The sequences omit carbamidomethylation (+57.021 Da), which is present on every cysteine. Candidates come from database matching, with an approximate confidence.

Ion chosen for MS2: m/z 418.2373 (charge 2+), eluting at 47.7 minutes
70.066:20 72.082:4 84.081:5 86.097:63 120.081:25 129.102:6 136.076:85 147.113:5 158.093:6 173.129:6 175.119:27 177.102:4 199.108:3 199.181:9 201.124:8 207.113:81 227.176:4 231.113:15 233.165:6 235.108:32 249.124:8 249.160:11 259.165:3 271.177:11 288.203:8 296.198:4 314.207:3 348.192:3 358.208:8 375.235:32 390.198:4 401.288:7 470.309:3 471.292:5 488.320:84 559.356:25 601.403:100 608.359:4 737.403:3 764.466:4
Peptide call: EFASLLR
Certainty: 99%
Modified residues: none
Intensity explained: 37%
Backbone bonds with an ion: 5 of 6
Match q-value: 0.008
Neutral mass: 834.460 Da
Order taken from the database: E1-F2
Fragment assignments: y1 +R 175.119 | y2 +L 288.203 | y3 +L 401.288 | y4 +S 488.320 | y5 +A 559.356 | y1-NH3 158.093 | y2-NH3 271.177 | y4-H2O 470.309 | y4-NH3 471.292 | a2 249.124 | int SLL-H2O 296.198 | int SLL 314.207 | immonium L/I 86.097 | immonium F 120.081
Looks chimeric with: AYLLSIR, charge 2, m/z 418.26; its peaks: b2 235.108 | b3 348.192 | y3 375.235 | y5 601.403 | y6 764.466

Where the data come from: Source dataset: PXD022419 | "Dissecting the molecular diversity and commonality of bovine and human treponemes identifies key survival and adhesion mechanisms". The sample: organism: Treponema phagedenis; material: cell pellet. Proteins were digested with trypsin. The mass spectrometer was Q Exactive.